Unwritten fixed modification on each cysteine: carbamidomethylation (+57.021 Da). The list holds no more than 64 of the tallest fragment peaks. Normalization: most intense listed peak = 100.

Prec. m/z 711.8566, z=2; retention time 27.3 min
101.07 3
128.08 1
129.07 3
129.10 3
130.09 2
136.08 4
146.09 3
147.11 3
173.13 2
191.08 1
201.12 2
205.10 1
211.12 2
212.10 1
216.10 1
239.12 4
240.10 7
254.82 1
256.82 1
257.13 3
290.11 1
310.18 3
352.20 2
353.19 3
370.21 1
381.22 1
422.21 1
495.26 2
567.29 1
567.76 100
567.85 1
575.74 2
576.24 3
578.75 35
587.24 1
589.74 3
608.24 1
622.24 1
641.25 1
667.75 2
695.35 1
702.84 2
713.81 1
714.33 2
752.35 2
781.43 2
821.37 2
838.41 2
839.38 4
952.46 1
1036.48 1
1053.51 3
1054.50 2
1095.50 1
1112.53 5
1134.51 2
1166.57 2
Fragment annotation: 101.07 a(1); 129.10 y(1)-H2O; 130.09 y(1)-NH3; 136.08 Imm-Y; 147.11 y(1); 239.12 b(2)-H2O; 240.10 b(2)-NH3; 257.13 b(2); 310.18 y(2); 352.20 b(3)-H2O; 353.19 b(3)-NH3; 370.21 b(3); 381.22 y(3); 495.26 y(4); 567.29 b(5)-H2O; 695.35 b(6)-H2O; 838.41 y(7); 1036.48 y(9)-NH3; 1053.51 y(9)
Ranking:
1) QQLSQQSQNAYK (99%)
Modified residues: none; Elemental formula: C59H95N19O22; Calculated monoisotopic mass: 1421.6899 Da; Precursor error: +6.1 ppm; Matched intensity: 20%; Bond coverage: 7 of 11; From protein: Smr domain-containing protein (CAALFM_C206920CA, Q59Z54); Order taken from the database: S4-Q5, Q6-Q8

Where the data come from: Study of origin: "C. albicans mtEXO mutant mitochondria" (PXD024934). The analysed material came from Candida albicans. The protease here was trypsin. Note that the data were acquired on LTQ Orbitrap Elite with HCD fragmentation.